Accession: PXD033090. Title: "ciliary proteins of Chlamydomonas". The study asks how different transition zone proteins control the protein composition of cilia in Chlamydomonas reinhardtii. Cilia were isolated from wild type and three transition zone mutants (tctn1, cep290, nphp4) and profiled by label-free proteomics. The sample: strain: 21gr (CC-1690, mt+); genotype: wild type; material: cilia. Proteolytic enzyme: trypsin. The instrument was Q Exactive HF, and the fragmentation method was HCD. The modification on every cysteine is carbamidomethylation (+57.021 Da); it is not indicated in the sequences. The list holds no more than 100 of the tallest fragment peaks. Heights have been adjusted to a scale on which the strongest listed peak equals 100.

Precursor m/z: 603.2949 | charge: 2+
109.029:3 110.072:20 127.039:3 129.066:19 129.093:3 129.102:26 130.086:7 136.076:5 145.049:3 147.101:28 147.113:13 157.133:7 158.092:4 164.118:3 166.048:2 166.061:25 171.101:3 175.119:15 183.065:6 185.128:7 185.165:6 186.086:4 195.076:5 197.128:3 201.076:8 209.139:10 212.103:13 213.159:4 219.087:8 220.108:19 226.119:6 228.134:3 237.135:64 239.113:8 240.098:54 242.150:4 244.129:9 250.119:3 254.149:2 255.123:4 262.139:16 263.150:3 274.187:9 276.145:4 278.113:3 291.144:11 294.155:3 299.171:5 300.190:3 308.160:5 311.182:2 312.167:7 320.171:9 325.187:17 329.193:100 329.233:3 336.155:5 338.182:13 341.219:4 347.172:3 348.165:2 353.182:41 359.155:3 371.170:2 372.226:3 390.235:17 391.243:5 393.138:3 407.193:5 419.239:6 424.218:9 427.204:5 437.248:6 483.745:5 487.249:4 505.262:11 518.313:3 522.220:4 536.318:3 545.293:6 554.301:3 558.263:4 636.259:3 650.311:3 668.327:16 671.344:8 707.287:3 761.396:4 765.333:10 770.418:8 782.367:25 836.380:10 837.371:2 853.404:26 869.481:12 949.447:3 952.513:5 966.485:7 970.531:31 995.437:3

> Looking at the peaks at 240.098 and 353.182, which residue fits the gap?
The two peaks differ by 113.084; this matches leucine or isoleucine (L/I), residue mass 113.084.

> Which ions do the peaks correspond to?
* 240.098 = b2
* 353.182 = b3
* 853.404 = y7
* 129.102 = y1-H2O
* 782.367 = y6
* 390.235 = y3
* 325.187 = a3
* 668.327 = y5
* 262.139 = y2
* 212.103 = a2
* 147.113 = y1
* 505.262 = y4
* 836.380 = y7-NH3
* 765.333 = y6-NH3
* 424.218 = b4
* 244.129 = y2-H2O
* 130.086 = y1-NH3
* 966.485 = y8
* 407.193 = b4-NH3
* 483.745 = y8++
* 427.204 = y7++
* 336.155 = b3-NH3
* 299.171 = int. LAN
* 136.076 = Y immonium
* 522.220 = int. YDKD
* 487.249 = y4-H2O
* 372.226 = y3-H2O
* 359.155 = int. DKD
* 393.138 = int. NYD
* 650.311 = y5-H2O

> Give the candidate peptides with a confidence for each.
{"[Gln->pyro-Glu]-QQLANYDKDK": "99%"}

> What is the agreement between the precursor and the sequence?
With a calculated m/z of 603.2935, the error comes to +2.3 ppm.